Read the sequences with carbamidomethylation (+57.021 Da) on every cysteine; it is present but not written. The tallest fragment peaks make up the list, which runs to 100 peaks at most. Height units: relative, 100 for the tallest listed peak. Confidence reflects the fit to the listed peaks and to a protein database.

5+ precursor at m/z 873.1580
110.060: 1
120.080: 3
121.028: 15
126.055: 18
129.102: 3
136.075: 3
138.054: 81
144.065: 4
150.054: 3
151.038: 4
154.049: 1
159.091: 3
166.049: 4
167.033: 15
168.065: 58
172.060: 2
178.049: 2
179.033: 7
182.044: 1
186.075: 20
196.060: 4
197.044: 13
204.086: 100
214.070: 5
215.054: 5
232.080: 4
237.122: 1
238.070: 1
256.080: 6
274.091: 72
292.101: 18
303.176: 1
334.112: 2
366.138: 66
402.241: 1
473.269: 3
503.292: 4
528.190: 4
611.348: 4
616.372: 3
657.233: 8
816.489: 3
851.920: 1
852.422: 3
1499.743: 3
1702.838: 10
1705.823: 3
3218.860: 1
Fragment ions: immonium F (120.080); immonium Y (136.075); oxonium HexNAc fragment (138.054); oxonium HexNAc fragment (144.065); oxonium HexNAc-2H2O (168.065); oxonium HexNAc-H2O (186.075); oxonium HexNAc (204.086); oxonium NeuAc-H2O (274.091); oxonium NeuAc (292.101); y2 (303.176); oxonium HexHexNAc (366.138); y3 (402.241); y4 (503.292); oxonium Hex2HexNAc (528.190); y5 (616.372); oxonium HexHexNAcNeuAc (657.233); y7 (816.489); Y1(2+) (851.920); Y1(2+) iso1 (852.422); Y0 (1499.743); Y1 (1702.838)
Best match: CVYN[Glycan:HexNAc5Hex6NeuAc3]FSILTVQR picked at isotope +1
Posterior probability: 90%
Molecular formula: C176H282N26O98S; Calculated mass: 4359.7603 Da; Intensity explained: 78%; Source protein: Lipocalin/cytosolic fatty-acid binding domain-containing protein (LOC100050100, A0A9L0RPN5); Location: 90-101; Species: Equus caballus; Measured neutral mass: 4360.754 Da (M+1 peak)

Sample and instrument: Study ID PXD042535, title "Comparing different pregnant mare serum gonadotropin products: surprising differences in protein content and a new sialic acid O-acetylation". In terms of species, the sample is from Equus caballus. The study compares the protein composition and the site-specific N-glycosylation of four commercial pregnant mare serum gonadotropin (equine chorionic gonadotropin) products by proteomics. Each product is one run, analysed for protein identification and glycopeptides. Recorded for this sample: material: pregnant mare serum gonadotropin product; product: company B. Protease: trypsin. Measured on Q Exactive.